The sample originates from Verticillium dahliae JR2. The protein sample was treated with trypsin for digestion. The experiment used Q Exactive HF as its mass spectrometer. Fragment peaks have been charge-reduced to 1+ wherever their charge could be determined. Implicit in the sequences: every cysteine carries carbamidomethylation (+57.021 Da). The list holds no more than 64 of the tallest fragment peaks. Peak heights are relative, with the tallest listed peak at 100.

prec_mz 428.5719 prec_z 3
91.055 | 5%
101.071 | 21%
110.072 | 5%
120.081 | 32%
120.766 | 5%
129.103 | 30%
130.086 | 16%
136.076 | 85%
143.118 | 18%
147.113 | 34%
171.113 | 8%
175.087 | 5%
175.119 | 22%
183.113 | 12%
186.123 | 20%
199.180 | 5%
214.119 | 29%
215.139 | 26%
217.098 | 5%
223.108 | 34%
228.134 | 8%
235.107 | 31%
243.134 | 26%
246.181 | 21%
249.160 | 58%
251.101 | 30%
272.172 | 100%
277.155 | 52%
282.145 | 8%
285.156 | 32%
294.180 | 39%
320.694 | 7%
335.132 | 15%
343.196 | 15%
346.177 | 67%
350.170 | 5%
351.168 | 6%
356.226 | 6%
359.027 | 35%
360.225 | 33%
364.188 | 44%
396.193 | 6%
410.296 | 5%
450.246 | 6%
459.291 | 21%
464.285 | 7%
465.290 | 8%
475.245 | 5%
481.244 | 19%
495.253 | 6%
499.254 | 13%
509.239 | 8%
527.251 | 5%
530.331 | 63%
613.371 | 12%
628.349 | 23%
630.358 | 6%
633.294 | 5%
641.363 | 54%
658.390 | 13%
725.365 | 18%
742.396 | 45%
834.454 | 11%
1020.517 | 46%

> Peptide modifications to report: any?
No modification to report.

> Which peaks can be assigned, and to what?
147.11  y1 +K
246.18  y2 +V
360.23  y3 +N
459.29  y4 +V
530.33  y5 +A
658.39  y6 +Q
277.16  b2 +LY
364.19  b3 +S
527.25  b4 +Y
129.10  y1-H2O
130.09  y1-NH3
343.20  y3-NH3
641.36  y6-NH3
346.18  b3-H2O
509.24  b4-H2O
1020.52  b9-H2O
249.16  a2
499.25  a4
143.12  AV-CO internal
171.11  AV internal
186.12  VN-CO internal
214.12  VN internal
223.11  YS-CO internal
228.13  VQ internal
251.10  YS internal
285.16  AVN internal
350.17  SYV internal
101.07  imm. Q
136.08  imm. Y

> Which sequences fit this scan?
LYSYVQAVNVK (0.99)

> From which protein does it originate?
60S ribosomal protein L31 (BJF96_g4318, A0A2J8D9L9), residues 101 to 111.

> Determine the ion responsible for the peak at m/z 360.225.
m/z 360.225 represents y3, namely the last 3 residues (NVK), charge 1+.

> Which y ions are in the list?
y1, y2, y3, y4, y5 and y6.

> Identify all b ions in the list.
b2, b3 and b4.